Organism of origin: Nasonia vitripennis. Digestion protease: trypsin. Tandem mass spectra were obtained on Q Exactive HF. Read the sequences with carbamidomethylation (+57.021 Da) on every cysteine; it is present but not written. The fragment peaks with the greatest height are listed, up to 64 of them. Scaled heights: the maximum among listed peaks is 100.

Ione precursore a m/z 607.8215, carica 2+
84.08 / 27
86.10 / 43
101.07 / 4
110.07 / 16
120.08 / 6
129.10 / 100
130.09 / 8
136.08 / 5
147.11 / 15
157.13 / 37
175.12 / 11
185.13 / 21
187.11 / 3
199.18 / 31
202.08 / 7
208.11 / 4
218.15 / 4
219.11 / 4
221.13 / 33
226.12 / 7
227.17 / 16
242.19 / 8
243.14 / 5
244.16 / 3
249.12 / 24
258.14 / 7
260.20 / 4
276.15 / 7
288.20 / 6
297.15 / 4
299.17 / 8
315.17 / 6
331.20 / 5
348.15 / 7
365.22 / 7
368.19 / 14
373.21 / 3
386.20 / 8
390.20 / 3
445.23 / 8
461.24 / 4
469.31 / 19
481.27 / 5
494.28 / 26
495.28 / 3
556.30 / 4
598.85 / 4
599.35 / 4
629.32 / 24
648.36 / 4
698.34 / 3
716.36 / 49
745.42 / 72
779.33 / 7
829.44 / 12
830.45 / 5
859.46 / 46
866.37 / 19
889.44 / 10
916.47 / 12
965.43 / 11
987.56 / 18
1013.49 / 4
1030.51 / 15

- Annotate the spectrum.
  y1	147.11
y3	331.20
y7	629.32
y7++	315.17
y8	716.36
y9	829.44
y10	916.47
y11	1030.51
b2	185.13
b3	299.17
b4	386.20
y1-H2O	129.10
y1-NH3	130.09
y8-H2O	698.34
y11-NH3	1013.49
b4-H2O	368.19
b5-H2O	481.27
a2	157.13
int. SGG	202.08
immonium K-NH3	84.08
immonium L/I	86.10

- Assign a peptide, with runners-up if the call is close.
  1. AINSISPSGGPSK: 0.99
Another precursor seems to contribute: IIKNPTTASLR (2+, m/z 607.37): y1 175.12, b2 227.17, y2 288.20, b4 469.31, y6 648.36, y7 745.42, y8 859.46, y9 987.56